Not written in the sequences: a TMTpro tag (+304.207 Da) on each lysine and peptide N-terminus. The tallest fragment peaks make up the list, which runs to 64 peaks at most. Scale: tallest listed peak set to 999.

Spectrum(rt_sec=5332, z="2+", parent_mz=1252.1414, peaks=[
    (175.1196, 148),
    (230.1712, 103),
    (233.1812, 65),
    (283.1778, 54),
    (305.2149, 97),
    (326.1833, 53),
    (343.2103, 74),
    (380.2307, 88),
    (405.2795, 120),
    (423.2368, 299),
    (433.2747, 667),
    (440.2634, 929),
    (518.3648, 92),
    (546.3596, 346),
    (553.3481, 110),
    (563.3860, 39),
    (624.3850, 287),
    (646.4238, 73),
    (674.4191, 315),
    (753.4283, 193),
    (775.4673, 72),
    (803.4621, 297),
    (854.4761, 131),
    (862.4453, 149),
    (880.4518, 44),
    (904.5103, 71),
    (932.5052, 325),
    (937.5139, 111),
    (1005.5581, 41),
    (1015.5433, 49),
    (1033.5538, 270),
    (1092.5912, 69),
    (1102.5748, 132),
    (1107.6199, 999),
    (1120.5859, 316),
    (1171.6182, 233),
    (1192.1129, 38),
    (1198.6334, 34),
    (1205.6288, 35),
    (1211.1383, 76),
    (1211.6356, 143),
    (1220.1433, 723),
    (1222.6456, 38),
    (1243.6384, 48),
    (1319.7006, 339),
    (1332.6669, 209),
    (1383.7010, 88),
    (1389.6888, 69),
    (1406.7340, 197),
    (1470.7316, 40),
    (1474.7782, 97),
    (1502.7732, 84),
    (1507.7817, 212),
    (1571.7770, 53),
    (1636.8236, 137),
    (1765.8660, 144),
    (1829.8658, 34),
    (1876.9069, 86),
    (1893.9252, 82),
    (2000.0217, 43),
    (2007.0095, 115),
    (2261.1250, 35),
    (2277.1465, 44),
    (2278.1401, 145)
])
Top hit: QLQEETSPDGIM[+15.9949]TEALPPAR - confident, 99%
Modifications: oxidation on M12
Elemental formula: C100[13C]7H176N26[15N]2O38S
Error: +3.4 ppm
Matched intensity: 89%
Cleavages seen: 17 of 19
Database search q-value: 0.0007
Protein's organism: Mus musculus
Order not fixed by the main ion series: P8-D9, P18-A19
Interpreted peaks: 1107.6199 y11-CH4SO, 440.2634 y4, 1220.1433 parent-CH4SO++, 433.2747 b1, 546.3596 b2, 1319.7006 y13-CH4SO, 932.5052 b5, 1120.5859 b7, 674.4191 b3, 423.2368 y4-NH3, 803.4621 b4, 624.3850 y6, 1033.5538 b6, 1171.6182 y11, 1507.7817 y15-CH4SO, 1332.6669 b9, 1406.7340 y14-CH4SO, 753.4283 y7, 175.1196 y1, 1765.8660 y17-CH4SO, 1636.8236 y16-CH4SO, 1102.5748 b7-H2O, 854.4761 y8, 405.2795 a1, 2007.0095 y19-CH4SO, 937.5139 y9-CH4SO, 553.3481 y5, 1474.7782 a11, 305.2149 whole tag, 518.3648 a2, 1383.7010 y13, 1502.7732 b11, 1893.9252 y18-CH4SO, 343.2103 y3, 646.4238 a3, 775.4673 a4, 904.5103 a5, 1092.5912 a7, 1389.6888 b10, 326.1833 y3-NH3, 1571.7770 y15, 1015.5433 b6-H2O, 1243.6384 parent-NH3++, 2000.0217 b16-CH4SO, 1005.5581 a6, 1470.7316 y14, 1222.6456 y12-CH4SO, 1829.8658 y17

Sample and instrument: The biological source of the sample is Mus musculus. Recorded for this sample: run type: fraction series; material: cerebellum; fraction: 30. Protein digestion was performed with trypsin. Setup: Orbitrap Exploris 480, HCD.